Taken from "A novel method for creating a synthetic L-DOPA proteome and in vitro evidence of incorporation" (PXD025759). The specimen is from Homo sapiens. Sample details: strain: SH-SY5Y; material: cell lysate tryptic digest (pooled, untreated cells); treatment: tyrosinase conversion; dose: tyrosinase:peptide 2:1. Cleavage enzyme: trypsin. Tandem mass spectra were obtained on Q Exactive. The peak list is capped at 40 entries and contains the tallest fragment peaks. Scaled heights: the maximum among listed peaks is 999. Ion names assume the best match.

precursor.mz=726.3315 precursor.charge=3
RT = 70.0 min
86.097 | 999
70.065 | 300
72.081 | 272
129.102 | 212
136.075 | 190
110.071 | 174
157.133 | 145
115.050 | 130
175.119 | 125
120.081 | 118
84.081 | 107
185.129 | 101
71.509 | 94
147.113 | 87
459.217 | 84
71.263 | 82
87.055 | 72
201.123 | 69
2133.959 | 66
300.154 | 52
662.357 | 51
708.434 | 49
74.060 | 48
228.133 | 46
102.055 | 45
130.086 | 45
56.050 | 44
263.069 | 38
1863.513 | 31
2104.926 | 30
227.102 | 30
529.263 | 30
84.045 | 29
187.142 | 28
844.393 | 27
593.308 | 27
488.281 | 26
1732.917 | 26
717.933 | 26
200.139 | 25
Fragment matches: 86.097: imm. L/I, 70.065: imm. P, 72.081: imm. V, 136.075: imm. Y, 110.071: imm. H, 157.133: internal LA-CO, 115.050: b1, 175.119: y1, 84.081: imm. K-NH3, 185.129: internal LA, 87.055: a1, 228.133: b2, 102.055: imm. E, 263.069: internal DM[+15.9949], 227.102: internal PE, 529.263: y9++, 84.045: imm. E-H2O, 844.393: y14++, 593.308: y10++, 488.281: y4, 200.139: a2
Sequences that fit:
1. [+43.0058]-ALDM[+15.9949]SYDHKPEDEVELAR: very low
Measured neutral mass: 2175.973 Da